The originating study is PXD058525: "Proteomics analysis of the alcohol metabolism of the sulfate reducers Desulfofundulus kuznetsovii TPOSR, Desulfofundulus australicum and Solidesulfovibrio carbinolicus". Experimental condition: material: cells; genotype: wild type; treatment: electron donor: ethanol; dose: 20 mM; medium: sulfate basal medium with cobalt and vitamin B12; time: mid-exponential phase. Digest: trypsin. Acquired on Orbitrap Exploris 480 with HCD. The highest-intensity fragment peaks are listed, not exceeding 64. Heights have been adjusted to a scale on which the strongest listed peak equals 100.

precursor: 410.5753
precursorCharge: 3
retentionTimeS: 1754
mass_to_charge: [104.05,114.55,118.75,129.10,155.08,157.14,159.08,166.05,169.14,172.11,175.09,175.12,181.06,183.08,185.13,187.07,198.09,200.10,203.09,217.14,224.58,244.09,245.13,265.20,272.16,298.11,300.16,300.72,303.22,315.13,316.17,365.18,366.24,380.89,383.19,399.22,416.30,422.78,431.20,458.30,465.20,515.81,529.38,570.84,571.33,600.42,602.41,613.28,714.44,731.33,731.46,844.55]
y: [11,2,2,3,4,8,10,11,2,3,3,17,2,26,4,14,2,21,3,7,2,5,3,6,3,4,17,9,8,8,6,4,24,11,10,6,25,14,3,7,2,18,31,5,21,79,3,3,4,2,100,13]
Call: AQDAIMALLKR - firm, 99%
Modifications: none | Molecular formula: C53H96N16O15S | Theoretical neutral mass: 1228.6962 Da | Mass error: +6.4 ppm | Explained intensity: 88% | Cleavages seen: 9 of 10 | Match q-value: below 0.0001 | Protein: Alpha-hydroxy-acid oxidizing enzyme (C3Y92_10185, A0A4P6HLU6) | Residues: 152-162 | Precursor neutral mass: 1228.704 Da | Order not shown by the fragments: A1-Q2
Peak labels: 175.12 -> y1, 303.22 -> y2, 416.30 -> y3, 529.38 -> y4, 265.20 -> y4++, 600.42 -> y5, 300.72 -> y5++, 731.46 -> y6, 366.24 -> y6++, 844.55 -> y7, 422.78 -> y7++, 458.30 -> y8++, 515.81 -> y9++, 200.10 -> b2, 315.13 -> b3, 714.44 -> y6-NH3, 570.84 -> y10-H2O++, 571.33 -> y10-NH3++, 183.08 -> b2-NH3, 298.11 -> b3-NH3, 172.11 -> a2, 157.14 -> AI-CO internal, 159.08 -> DA-CO internal, 175.09 -> MA-CO internal, 185.13 -> AI internal, 187.07 -> DA internal, 203.09 -> MA internal, 217.14 -> IM-CO internal, 244.09 -> QD internal, 245.13 -> IM internal, 300.16 -> DAI internal, 316.17 -> AIM internal, 431.20 -> DAIM internal, 104.05 -> imm(M)